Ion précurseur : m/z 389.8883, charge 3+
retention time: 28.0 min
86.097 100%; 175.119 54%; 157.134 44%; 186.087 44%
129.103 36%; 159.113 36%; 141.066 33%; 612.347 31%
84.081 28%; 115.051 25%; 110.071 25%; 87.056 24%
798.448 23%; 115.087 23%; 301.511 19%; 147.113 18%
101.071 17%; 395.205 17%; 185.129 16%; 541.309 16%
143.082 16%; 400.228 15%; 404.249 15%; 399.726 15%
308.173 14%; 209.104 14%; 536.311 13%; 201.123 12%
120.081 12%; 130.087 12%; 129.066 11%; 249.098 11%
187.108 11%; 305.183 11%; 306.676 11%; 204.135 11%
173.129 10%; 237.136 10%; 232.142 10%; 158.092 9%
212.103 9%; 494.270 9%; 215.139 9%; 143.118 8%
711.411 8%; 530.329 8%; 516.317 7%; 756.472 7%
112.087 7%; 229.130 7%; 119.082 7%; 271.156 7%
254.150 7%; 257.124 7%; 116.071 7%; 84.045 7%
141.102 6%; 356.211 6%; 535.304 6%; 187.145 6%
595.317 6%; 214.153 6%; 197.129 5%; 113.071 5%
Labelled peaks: 147.113 (y1 +K), 204.135 (y2 +G), 305.183 (y3 +T), 404.249 (y4 +V), 541.309 (y5 +H), 271.156 (y5(2+)), 612.347 (y6 +A), 306.676 (y6(2+)), 711.411 (y7 +V), 356.211 (y7(2+)), 798.448 (y8 +S), 399.726 (y8(2+)), 115.051 (b2 +GG), 186.087 (b3 +A), 257.124 (b4 +A), 129.103 (y1-H2O), 130.087 (y1-NH3), 187.108 (y2-NH3), 595.317 (y6-NH3), 87.056 (a2), 158.092 (a3), 229.130 (a4), 101.071 (internal GA-CO), 115.087 (internal AA-CO), 129.066 (internal GA), 143.082 (internal AA), 157.134 (internal AL-CO), 173.129 (internal LS-CO), 185.129 (internal AL), 201.123 (internal LS), 209.104 (internal AH), 237.136 (internal HV), 308.173 (internal VAH), 395.205 (internal SVAH), 84.081 (immonium K-NH3), 86.097 (immonium L/I), 110.071 (immonium H), 400.228 (y8(2+)+i)
Rank 1: GGAALSVAHVTGK
Conf.: 0.99
Also possible: none in contention
Mods: none
Calculated monoisotopic mass: 1166.6408 Da
Observed mass: 1166.643 Da

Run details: Sample: Streptomyces peucetius subsp. caesius. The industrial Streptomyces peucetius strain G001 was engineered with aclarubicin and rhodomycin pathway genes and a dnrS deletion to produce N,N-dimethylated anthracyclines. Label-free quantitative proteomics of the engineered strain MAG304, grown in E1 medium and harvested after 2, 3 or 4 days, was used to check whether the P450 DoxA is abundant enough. The protease used was trypsin. For these measurements the instrument was Q Exactive HF and fragmentation was done by HCD.